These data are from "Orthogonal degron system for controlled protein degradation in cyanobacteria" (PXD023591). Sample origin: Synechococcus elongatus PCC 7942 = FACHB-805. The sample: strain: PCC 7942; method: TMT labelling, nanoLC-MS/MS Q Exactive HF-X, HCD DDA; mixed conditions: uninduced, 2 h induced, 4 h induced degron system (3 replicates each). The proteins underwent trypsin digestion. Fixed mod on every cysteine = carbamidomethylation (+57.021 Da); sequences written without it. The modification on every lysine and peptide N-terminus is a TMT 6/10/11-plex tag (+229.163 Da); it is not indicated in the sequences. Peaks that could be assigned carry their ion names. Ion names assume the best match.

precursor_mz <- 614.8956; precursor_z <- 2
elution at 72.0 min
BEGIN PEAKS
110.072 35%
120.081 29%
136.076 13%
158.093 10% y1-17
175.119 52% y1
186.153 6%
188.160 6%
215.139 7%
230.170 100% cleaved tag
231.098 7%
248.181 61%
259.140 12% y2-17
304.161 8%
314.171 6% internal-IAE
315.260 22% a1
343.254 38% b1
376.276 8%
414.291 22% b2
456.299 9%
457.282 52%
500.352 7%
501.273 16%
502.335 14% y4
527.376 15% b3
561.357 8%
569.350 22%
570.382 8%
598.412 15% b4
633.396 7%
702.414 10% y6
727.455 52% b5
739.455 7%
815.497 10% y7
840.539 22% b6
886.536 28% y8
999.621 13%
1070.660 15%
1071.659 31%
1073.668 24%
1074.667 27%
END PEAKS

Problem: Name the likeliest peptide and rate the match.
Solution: LAIAEIITR (almost certain)

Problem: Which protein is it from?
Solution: Phycobiliprotein ApcE (apcE, P28035, Synechococcus sp.), residues 54 to 62.

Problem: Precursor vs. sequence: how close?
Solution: Expected m/z 614.8950; deviation +1.0 ppm.

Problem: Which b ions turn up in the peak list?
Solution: b1, b2, b3, b4, b5 and b6.